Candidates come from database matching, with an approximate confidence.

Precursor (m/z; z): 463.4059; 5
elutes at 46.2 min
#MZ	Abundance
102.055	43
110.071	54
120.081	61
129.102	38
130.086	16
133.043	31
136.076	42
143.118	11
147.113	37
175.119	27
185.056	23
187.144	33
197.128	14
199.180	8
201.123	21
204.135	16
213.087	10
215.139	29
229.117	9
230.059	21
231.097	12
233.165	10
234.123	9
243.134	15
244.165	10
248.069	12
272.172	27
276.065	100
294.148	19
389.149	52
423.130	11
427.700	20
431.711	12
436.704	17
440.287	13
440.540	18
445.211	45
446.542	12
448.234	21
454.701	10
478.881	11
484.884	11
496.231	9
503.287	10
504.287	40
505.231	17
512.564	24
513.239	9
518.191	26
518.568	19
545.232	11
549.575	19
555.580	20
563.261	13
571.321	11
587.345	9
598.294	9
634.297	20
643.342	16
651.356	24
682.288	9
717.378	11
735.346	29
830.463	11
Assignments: 175.119 = y1+ +R, 448.234 = y3+ +LC(+57.02), 563.261 = y4+ +D, 634.297 = y5+ +A, 735.346 = y6+ +T, 436.704 = y7++ +H, 505.231 = y8++ +H, 446.542 = y11+++ +GRD, 484.884 = y12+++ +N(+0.98), 518.568 = y13+++ +T, 276.065 = b2+ +C(+57.02)D, 389.149 = b3+ +L, 518.191 = b4+ +E, 427.700 = y7-H2O++, 496.231 = y8-H2O++, 133.043 = a1+, 248.069 = a2+, 102.055 = immonium E, 110.071 = immonium H
Candidate sequences:
- C(+57.02)DLELETN(+0.98)GRDHHTADLC(+57.02)R | 0.80
Measured neutral mass: 2311.993 Da

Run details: The study's record names Homo sapiens and Mus musculus. Recorded for this sample: material: pancreatic islets. Digestion: trypsin. For these measurements the instrument was Q Exactive and fragmentation was done by HCD.